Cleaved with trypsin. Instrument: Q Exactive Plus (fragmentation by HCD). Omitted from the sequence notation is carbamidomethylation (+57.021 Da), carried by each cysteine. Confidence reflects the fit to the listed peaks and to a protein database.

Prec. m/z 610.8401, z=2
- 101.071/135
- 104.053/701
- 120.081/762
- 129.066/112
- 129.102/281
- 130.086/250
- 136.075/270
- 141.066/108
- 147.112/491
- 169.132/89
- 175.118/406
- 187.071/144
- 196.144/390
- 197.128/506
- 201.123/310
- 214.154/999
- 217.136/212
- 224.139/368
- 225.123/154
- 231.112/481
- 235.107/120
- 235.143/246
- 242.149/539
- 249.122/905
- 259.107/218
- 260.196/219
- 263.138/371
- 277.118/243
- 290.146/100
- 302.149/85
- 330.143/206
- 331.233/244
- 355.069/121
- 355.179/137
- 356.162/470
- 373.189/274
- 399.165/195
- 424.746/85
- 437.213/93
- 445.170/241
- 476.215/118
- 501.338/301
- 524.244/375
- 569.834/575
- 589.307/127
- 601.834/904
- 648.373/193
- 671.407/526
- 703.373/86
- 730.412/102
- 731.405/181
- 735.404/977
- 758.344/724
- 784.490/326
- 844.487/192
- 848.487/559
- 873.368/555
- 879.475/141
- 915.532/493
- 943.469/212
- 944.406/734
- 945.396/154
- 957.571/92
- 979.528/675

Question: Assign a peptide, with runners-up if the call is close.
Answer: QLMLSM(ox)GLAIK 0.99

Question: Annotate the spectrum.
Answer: 214.154 a2 | 735.404 y7 | 601.834 p-H2O++ | 104.053 imm M | 979.528 y9 | 848.487 y8 | 242.149 b2 | 671.407 y7-CH4SO | 915.532 y9-CH4SO | 147.112 y1 | 356.162 b3-NH3 | 224.139 b2-H2O | 784.490 y8-CH4SO | 201.123 internal LS | 501.338 y5 | 129.102 y1-H2O | 373.189 b3 | 130.086 y1-NH3 | 331.233 y3 | 260.196 y2 | 943.469 b9-H2O | 648.373 y6 | 225.123 b2-NH3 | 355.179 b3-H2O | 101.071 a1 | 424.746 y8++

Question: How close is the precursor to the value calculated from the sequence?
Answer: m/z (calc) = 610.8407; error = -1.0 ppm.

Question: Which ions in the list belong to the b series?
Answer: b2 and b3.